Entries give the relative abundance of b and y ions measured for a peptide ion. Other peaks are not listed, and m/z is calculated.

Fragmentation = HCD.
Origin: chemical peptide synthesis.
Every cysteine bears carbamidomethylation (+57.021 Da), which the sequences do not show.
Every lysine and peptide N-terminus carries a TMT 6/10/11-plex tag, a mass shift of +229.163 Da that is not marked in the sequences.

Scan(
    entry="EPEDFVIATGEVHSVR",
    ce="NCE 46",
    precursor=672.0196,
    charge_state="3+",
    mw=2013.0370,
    ms2=[(700.34,100,"b4"),(359.21,53,"b1"),(847.40,27,"b5"),(175.12,17,"y1"),(361.22,11,"y3"),(498.28,10,"y4"),(585.31,9,"b3"),(597.35,9,"y5"),(783.41,7,"y7"),(884.46,7,"y8"),(946.47,7,"b6"),(955.50,7,"y9"),(249.64,4,"y4²⁺"),(274.19,4,"y2"),(456.27,4,"b2"),(1068.58,3,"y10"),(726.39,2,"y6"),(299.18,1,"y5²⁺"),(392.21,1,"y7²⁺")]
)

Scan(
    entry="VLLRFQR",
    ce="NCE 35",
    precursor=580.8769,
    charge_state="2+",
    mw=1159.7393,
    ms2=[(175.12,100,"y1"),(329.24,55,"b1"),(442.32,30,"b2"),(832.52,30,"y6"),(356.26,22,"b4²⁺"),(555.41,21,"b3"),(450.25,20,"y3"),(493.82,19,"b6²⁺"),(303.18,13,"y2"),(429.79,11,"b5²⁺"),(416.76,10,"y6²⁺"),(711.51,10,"b4"),(719.43,10,"y5"),(858.58,7,"b5")]
)

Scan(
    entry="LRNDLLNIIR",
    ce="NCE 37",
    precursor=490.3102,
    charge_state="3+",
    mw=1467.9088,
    ms2=[(364.72,100,"b4²⁺"),(534.82,86,"b7²⁺"),(175.12,47,"y1"),(741.50,39,"y6"),(515.33,33,"y4"),(628.41,27,"y5"),(591.36,17,"b8²⁺"),(477.80,15,"b6²⁺"),(250.18,13,"b2²⁺"),(421.26,13,"b5²⁺"),(1068.64,12,"b7"),(401.29,8,"y3"),(288.20,7,"y2"),(307.20,7,"b3²⁺"),(343.25,7,"b1"),(647.91,6,"b9²⁺"),(970.57,5,"y8"),(856.53,4,"y7"),(728.43,3,"b4"),(841.51,2,"b5"),(954.59,2,"b6"),(563.84,1,"y9²⁺")]
)